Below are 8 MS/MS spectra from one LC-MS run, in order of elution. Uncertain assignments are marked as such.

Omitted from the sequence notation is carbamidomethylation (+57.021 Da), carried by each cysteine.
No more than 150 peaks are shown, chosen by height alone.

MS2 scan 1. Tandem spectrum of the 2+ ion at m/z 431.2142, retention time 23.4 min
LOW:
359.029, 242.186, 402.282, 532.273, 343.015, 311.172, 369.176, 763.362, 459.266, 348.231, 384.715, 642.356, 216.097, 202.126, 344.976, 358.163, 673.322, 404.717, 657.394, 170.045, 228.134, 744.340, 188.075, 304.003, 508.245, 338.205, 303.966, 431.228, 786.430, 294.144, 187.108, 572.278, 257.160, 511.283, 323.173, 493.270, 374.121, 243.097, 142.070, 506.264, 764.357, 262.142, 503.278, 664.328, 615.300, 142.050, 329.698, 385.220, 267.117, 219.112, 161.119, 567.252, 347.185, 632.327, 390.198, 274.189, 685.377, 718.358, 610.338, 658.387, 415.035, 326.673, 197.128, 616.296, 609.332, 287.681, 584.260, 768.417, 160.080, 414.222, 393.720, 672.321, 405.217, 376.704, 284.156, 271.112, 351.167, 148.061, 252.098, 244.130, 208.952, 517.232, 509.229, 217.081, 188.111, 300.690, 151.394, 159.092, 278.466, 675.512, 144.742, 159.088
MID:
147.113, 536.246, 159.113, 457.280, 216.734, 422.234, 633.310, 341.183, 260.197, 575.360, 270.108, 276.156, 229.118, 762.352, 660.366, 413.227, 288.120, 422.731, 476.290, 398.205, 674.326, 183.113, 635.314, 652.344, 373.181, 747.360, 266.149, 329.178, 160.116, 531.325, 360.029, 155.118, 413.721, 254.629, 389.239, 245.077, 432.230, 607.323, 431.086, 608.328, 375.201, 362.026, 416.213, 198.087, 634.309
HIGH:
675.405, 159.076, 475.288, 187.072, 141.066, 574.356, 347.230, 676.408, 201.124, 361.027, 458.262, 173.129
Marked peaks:
y(1)	147.113
y(2)	260.197
y(3)	389.239
y(5)	633.310
y(6)	762.352
b(2)	229.118
b(3)	358.163
y(2)-H2O	242.186
y(5)-H2O	615.300
y(6)-H2O	744.340
a(2)	201.124
a(2) iso1	202.126
y(5) iso1	634.309
y(6) iso1	763.362
Candidates, best first: {"VEEDELK": "80%", "VEDELKE": "10%"}
The evidence is split between these peptides.

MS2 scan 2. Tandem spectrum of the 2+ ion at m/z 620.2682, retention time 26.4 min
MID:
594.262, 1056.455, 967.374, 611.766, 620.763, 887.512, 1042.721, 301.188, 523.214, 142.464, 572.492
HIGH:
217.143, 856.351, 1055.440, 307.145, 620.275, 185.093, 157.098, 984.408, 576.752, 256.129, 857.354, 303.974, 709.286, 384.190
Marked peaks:
y(2)	307.145
y(4)	523.214
y(5)	594.262
y(6)	709.286
y(7)	856.351
y(8)	984.408
y(9)	1055.440
y(10)²⁺	576.752
b(2)	185.093
b(3)	256.129
b(4)	384.190
y(8)-NH3	967.374
a(2)	157.098
p-NH3²⁺	611.766
y(7) iso1	857.354
Candidates, best first: {"SPAQFDASECK": "99%"}
Modifications: only the fixed ones | Monoisotopic mass: 1238.5238 Da | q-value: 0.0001 | Organism: Danio rerio | Order not shown by the fragments: S8-E9, C10-K11

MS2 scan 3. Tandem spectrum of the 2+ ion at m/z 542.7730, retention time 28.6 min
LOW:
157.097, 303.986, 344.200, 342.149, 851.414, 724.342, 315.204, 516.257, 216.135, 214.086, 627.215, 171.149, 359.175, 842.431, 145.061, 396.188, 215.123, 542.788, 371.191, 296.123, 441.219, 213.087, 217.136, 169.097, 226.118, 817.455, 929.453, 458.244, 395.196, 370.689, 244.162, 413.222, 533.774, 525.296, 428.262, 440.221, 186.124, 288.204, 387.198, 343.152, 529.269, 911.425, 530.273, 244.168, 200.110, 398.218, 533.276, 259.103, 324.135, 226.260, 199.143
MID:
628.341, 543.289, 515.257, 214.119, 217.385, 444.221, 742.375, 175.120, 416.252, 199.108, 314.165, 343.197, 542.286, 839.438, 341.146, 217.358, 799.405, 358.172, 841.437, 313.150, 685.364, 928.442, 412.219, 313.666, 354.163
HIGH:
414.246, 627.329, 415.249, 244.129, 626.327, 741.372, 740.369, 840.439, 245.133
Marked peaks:
y(1)	175.120
y(3)	387.198
y(4)	444.221
y(5)	515.257
y(6)	628.341
y(7)	685.364
y(8)	799.405
y(9)	928.442
b(2)	157.097
y(9)-NH3	911.425
y(5) iso1	516.257
y(9) iso1	929.453
Candidates, best first: {"GVENGLAGPDR": "90%"}
Modifications: none | Monoisotopic mass: 1083.5309 Da | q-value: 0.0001 | Organism: Danio rerio | Order not shown by the fragments: G1-V2, P9-D10
Likely co-fragmented peptide: SGVVNPDPAAR, charge 2, m/z 541.78; its peaks: b(2) 145.061, b(3) 244.129, b(4) 343.197, y(4) 414.246, y(6) 626.327, y(7) 740.369, y(8) 839.438

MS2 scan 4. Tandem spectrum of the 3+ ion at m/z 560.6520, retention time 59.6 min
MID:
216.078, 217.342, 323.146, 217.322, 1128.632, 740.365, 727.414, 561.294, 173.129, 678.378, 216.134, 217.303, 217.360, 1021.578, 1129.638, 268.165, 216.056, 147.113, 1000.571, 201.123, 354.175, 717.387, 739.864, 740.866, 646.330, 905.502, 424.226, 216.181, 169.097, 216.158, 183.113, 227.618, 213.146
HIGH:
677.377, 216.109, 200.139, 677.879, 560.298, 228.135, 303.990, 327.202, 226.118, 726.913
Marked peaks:
y(1)	147.113
y(6)	717.387
y(9)	1000.571
y(10)	1128.632
y(12)²⁺	677.377
y(13)²⁺	726.913
b(2)	228.135
b(3)	327.202
a(2)	200.139
int. PQQ	354.175
y(12)²⁺ iso1	677.879
y(12)²⁺ iso2	678.378
y(13)²⁺ iso1	727.414
y(10) iso1	1129.638
Candidates, best first: {"NLVPQQALVIRDGEK": "90%"}
Modifications: none | Monoisotopic mass: 1678.9366 Da | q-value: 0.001 | Organism: Danio rerio | Order not shown by the fragments: N1-L2, P4-Q5, A7-V9, I10-E14

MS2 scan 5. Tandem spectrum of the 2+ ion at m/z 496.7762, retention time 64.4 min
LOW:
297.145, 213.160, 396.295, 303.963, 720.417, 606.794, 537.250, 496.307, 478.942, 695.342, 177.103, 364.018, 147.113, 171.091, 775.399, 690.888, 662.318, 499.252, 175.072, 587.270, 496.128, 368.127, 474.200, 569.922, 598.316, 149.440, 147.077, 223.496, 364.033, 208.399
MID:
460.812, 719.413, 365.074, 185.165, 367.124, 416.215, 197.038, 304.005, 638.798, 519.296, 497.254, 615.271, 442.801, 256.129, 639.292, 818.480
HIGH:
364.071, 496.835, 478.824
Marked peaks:
y(1)	147.113
y(5)	519.296
y(7)	719.413
y(8)	818.480
b(2)	175.072
b(3)-H2O	256.129
a(2)	147.077
y(7) iso1	720.417
Candidates, best first: {"SSVSLGAMLK": "90%"}
Modifications: none | Monoisotopic mass: 991.5372 Da | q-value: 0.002 | Organism: Danio rerio | Order not shown by the fragments: S4-L5, G6-L9

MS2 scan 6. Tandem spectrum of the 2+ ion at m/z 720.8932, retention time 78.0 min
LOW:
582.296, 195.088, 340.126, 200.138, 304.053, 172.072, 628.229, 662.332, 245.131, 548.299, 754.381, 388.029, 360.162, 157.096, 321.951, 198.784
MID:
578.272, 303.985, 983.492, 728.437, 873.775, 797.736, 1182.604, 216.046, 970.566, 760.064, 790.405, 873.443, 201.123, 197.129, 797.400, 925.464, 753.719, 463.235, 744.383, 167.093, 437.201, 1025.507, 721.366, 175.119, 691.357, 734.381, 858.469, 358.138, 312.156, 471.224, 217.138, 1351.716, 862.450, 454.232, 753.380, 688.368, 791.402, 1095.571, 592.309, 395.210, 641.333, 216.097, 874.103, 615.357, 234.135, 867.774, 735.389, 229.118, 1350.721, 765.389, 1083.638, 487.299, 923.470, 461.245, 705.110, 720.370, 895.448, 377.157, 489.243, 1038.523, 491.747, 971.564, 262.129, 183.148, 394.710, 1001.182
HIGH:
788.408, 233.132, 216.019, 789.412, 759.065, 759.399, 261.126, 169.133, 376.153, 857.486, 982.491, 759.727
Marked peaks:
y(1)	175.119
y(4)	487.299
y(5)	615.357
y(6)	728.437
y(7)	857.486
y(8)	970.566
y(9)	1083.638
b(3)	172.072
b(5)	358.138
b(6)	471.224
b(5)-H2O	340.126
y(8) iso1	971.564
Candidates, best first: {"GGGGELLELQAQLR": "90%"}
Modifications: none | Monoisotopic mass: 1439.7732 Da | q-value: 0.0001 | Organism: Danio rerio | Order not shown by the fragments: G4-E5, A11-L13

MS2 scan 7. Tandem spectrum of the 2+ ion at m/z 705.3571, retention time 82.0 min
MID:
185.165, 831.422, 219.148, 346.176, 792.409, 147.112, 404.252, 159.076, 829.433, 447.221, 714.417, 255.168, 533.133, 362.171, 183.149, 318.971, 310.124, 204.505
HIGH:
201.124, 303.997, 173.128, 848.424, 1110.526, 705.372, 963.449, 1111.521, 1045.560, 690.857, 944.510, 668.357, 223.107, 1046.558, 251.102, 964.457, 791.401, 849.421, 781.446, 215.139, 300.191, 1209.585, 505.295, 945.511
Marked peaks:
y(7)	791.401
y(8)	848.424
y(9)	963.449
y(10)	1110.526
y(11)	1209.585
b(2)	201.124
b(3)	300.191
a(2)	173.128
int. VFD	362.171
y(7) iso1	792.409
y(8) iso1	849.421
y(9) iso1	964.457
y(10) iso1	1111.521
Candidates, best first: {"SIVFDGPFGESVR": "90%"}
Modifications: none | Monoisotopic mass: 1408.6987 Da | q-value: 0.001 | Organism: Danio rerio | Order not shown by the fragments: S1-I2, P7-R13

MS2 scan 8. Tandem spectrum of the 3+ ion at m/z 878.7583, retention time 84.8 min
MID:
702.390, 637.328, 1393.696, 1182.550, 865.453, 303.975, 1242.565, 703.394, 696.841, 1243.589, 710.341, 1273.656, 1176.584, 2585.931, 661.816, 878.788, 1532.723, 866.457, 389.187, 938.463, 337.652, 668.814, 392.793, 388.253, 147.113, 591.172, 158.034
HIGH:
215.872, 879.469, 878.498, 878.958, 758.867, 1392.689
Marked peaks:
y(1)	147.113
y(3)	388.253
y(7)	938.463
y(9)	1182.550
y(11)	1392.689
y(11)²⁺	696.841
b(6)	702.390
b(7)	865.453
b(10)	1242.565
b(11)-NH3²⁺	661.816
b(6) iso1	703.394
b(7) iso1	866.457
y(11) iso1	1393.696
Candidates, best first: {"RGFEVLYM[+15.9949]TEPIDEYCVQQLK": "90%"}
Modifications: oxidation on M8 | Monoisotopic mass: 2633.2506 Da | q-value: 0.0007 | Organism: Danio rerio | Order not shown by the fragments: R1-L6, M8-E10, P11-I12, D13-E14, Y15-Q18, Q19-L20

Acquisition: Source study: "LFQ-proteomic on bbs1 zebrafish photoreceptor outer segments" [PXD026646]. Source species: Danio rerio. Study of the role of Bbs1/BBSome in zebrafish photoreceptor outer segment protein composition. Outer segments were mechanically isolated and sucrose-gradient enriched from adult (5 month) zygotic bbs1 mutants and wild-type sibling controls (4 pooled samples each) and analysed by label-free quantitative proteomics. Recorded for this sample: material: photoreceptor outer segments (retina); genotype: bbs1 knockout; time: adult, 5 months; extract: sucrose gradient enriched outer segments. Enzymatic digestion was performed using trypsin. Fragmentation was carried out by HCD, with Q Exactive HF as the instrument.